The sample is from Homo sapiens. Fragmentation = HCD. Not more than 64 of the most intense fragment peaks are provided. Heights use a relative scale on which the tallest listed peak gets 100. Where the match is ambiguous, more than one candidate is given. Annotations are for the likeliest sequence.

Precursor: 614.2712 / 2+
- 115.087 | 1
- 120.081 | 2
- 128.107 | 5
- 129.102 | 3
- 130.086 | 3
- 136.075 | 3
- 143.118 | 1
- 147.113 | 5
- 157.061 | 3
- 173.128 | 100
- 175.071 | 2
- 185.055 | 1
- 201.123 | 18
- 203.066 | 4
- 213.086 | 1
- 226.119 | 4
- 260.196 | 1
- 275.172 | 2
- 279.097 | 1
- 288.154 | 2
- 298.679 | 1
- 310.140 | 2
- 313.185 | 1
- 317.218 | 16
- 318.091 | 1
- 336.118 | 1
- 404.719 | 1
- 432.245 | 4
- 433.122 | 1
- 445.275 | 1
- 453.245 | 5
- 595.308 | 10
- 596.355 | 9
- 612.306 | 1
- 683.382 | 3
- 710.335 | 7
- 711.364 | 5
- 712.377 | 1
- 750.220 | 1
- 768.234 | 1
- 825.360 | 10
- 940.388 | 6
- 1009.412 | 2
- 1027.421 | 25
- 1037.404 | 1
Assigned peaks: 147.11 [y1] | 260.20 [y2] | 317.22 [y3] | 432.25 [y4] | 595.31 [y5] | 710.34 [y6] | 825.36 [y7] | 940.39 [y8] | 1027.42 [y9] | 201.12 [b2] | 288.15 [b3] | 129.10 [y1-H2O] | 130.09 [y1-NH3] | 1009.41 [y9-H2O] | 173.13 [a2] | 175.07 [int(SD-CO)] | 185.06 [int(SD-H2O)] | 203.07 [int(SD)] | 279.10 [int(DY)] | 318.09 [int(SDN[+0.9840])] | 336.12 [int(YDG)] | 433.12 [int(SDN[+0.9840]D)] | 136.08 [imm(Y)]
Candidates:
* SLSDN[+0.9840]DYDGIK (99%)
Mods: deamidation on N5
Molecular formula: C51H78N12O23
Calculated monoisotopic mass: 1226.5303 Da
Share of listed intensity explained: 81%
From protein: BRCA2 and CDKN1A-interacting protein (BCCIP, Q9P287)
Residues: 65-75
Organism: Homo sapiens
Order taken from the database: S1-L2